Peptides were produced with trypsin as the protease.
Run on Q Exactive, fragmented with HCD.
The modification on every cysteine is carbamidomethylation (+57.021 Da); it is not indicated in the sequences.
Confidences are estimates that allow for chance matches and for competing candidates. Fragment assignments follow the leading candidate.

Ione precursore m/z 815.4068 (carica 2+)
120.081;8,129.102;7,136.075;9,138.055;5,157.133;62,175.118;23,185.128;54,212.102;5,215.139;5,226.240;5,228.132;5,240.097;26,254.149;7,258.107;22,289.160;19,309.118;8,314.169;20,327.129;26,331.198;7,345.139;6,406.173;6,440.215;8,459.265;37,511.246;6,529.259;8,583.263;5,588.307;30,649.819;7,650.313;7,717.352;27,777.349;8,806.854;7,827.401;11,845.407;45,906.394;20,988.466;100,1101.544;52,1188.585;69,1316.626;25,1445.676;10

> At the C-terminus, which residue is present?
Arginine, symbol R.

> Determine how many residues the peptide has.
Number of residues: 14.

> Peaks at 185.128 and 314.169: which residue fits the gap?
The difference is 129.041, which corresponds to glutamate (E), residue mass 129.043.

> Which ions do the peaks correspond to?
175.12,y1 +R
289.16,y2 +N
459.27,y4 +GL
588.31,y5 +E
717.35,y6 +E
845.41,y7 +Q
988.47,y8 +E(+14.02)
1101.54,y9 +I
1188.59,y10 +S
1316.63,y11 +Q
1445.68,y12 +E
185.13,b2 +AI
314.17,b3 +E
529.26,b5 +QS
827.40,y7-H2O
649.82,y11-H2O^2
650.31,y11-NH3^2
511.25,b5-H2O
157.13,a2
228.13,int. LN
240.10,int. EQ-H2O
258.11,int. EQ
327.13,int. EQS-H2O
345.14,int. EQS

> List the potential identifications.
AIEQSIE(+14.02)QEEGLNR (0.90)

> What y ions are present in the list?
y1, y2, y4, y5, y6, y7, y8, y9, y10, y11 and y12.

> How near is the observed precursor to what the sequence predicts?
With a calculated m/z of 815.4076, the error comes to -0.9 ppm.

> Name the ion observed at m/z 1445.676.
Ion y12 is the peak at m/z 1445.676: the last 12 residues (EQSIEQEEGLNR), charge 1+.

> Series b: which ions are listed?
b2, b3 and b5.